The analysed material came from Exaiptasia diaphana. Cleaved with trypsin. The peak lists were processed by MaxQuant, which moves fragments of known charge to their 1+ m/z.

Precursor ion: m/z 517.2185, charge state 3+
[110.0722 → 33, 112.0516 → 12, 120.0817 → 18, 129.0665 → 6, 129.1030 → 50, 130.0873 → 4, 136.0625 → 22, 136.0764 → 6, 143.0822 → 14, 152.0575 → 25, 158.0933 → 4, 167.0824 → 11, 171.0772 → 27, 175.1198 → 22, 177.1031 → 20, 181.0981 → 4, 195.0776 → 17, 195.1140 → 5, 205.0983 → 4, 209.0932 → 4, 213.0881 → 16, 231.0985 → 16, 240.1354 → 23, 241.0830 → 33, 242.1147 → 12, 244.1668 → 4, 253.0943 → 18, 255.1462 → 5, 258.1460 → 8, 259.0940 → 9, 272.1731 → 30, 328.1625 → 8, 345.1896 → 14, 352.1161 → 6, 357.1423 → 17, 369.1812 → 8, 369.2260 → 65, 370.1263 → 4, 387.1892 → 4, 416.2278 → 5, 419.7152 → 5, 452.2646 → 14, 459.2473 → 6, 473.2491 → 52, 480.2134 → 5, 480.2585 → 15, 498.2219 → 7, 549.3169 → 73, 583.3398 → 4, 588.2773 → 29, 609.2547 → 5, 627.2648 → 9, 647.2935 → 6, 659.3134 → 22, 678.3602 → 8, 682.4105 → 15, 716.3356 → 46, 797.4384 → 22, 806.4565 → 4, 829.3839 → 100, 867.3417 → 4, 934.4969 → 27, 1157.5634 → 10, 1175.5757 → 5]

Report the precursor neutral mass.
1548.634 Da, obtained as 3 × (m/z − 1.00728).

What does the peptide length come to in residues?
A total of 12 residues.

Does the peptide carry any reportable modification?
Yes, phosphorylation on T9.

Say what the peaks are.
{"y1 +R": 175.1198, "y2 +P": 272.1731, "y3 +P": 369.2260, "y5 +PT(ph)": 647.2935, "b2 +EE": 259.0940, "y1-NH3": 158.0933, "y2-NH3": 255.1462, "y4-H3PO4": 452.2646, "y5-H3PO4": 549.3169, "y6-H3PO4": 678.3602, "y7-H3PO4": 806.4565, "b2-H2O": 241.0830, "b3-H2O": 370.1263, "a2": 231.0985, "int EEK-H2O": 369.1812, "int EEK": 387.1892}

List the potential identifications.
1) EEEEEKEPT(ph)PPR	near certain, 99%

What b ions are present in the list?
b2.

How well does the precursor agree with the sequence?
Theoretical m/z 517.2188; mass error -0.5 ppm.